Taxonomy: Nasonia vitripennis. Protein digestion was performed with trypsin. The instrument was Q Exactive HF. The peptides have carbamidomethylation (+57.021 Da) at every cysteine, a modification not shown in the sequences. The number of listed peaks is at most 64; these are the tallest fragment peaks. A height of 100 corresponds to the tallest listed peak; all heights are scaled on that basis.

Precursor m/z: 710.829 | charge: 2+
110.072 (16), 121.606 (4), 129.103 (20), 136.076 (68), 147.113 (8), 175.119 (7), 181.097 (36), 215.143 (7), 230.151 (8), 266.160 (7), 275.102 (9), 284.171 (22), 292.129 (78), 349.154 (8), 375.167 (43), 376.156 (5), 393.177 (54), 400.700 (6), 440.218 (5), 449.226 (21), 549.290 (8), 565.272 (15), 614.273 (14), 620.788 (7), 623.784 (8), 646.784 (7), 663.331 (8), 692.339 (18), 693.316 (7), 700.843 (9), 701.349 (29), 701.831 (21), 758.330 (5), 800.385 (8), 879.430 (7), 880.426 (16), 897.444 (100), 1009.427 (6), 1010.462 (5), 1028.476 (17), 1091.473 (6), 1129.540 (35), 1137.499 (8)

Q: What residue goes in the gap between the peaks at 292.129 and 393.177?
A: With a residue mass of 101.048, threonine (T) matches the gap of 101.048.

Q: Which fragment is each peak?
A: 147.11 y(1) | 284.17 y(2) | 549.29 y(4) | 663.33 y(5) | 800.39 y(6) | 400.70 y(6)^2 | 897.44 y(7) | 449.23 y(7)^2 | 1028.48 y(8) | 1129.54 y(9) | 565.27 y(9)^2 | 292.13 b(2) | 393.18 b(3) | 758.33 b(6) | 1009.43 b(8) | 1137.50 b(9) | 129.10 y(1)-18 | 266.16 y(2)-18 | 880.43 y(7)-17 | 620.79 y(10)-17^2 | 275.10 b(2)-17 | 375.17 b(3)-18 | 376.16 b(3)-17 | 701.83 p-18^2 | 110.07 immonium H | 136.08 immonium Y

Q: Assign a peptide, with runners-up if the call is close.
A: YQTMPHNHQHK (prob. 0.99)

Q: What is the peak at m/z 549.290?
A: The peak at m/z 549.290 comes from y(4), that is, the last 4 residues (HQHK), charge 1+.